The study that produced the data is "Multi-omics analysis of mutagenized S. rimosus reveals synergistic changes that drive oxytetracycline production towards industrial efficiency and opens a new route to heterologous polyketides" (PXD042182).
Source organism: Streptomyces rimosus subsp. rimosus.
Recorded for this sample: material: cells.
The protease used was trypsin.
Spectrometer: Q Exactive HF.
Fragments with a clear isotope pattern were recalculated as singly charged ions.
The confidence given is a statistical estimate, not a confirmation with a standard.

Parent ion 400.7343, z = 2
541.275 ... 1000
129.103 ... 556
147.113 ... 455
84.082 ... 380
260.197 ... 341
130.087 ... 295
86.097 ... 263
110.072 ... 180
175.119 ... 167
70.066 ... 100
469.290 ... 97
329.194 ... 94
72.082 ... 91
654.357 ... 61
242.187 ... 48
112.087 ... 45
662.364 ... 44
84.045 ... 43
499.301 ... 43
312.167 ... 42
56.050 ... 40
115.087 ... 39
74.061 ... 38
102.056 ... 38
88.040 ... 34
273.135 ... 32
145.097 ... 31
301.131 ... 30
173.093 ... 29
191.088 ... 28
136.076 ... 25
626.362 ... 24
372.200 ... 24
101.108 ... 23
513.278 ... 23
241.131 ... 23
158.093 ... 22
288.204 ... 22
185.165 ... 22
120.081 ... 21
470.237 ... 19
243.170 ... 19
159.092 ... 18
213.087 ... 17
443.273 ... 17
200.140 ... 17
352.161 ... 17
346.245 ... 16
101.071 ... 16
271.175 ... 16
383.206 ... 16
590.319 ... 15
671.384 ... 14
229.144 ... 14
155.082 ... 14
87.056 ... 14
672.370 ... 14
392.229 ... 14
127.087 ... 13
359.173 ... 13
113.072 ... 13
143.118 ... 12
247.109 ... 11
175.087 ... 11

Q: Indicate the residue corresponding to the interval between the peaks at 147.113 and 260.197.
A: Taking the difference yields 113.084, in agreement with leucine or isoleucine (L/I), residue mass 113.084.

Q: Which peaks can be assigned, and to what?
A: 147.113: y(1); 260.197: y(2); 173.093: b(2); 329.194: b(3); 541.275: b(5); 654.357: b(6); 129.103: y(1)-H2O; 130.087: y(1)-NH3; 242.187: y(2)-H2O; 243.170: y(2)-NH3; 155.082: b(2)-H2O; 312.167: b(3)-NH3; 145.097: a(2); 513.278: a(5); 626.362: a(6); 213.087: PD internal; 470.237: TRPD internal; 70.066: immonium P; 74.061: immonium T; 84.082: immonium K-NH3; 86.097: immonium L/I; 88.040: immonium D; 101.108: immonium K; 112.087: immonium R-NH3

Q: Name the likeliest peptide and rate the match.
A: ATRPDLK
Posterior probability: 90%
Next best: -

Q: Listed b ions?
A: b2, b3, b5 and b6.

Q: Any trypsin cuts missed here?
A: Missed sites: 0.

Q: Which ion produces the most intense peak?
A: That's b(5) at m/z 541.275, in other words the first 5 residues (ATRPD), charge 1+.

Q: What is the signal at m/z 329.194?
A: The peak at m/z 329.194 is assigned to b(3), which represents the first 3 residues (ATR), charge 1+.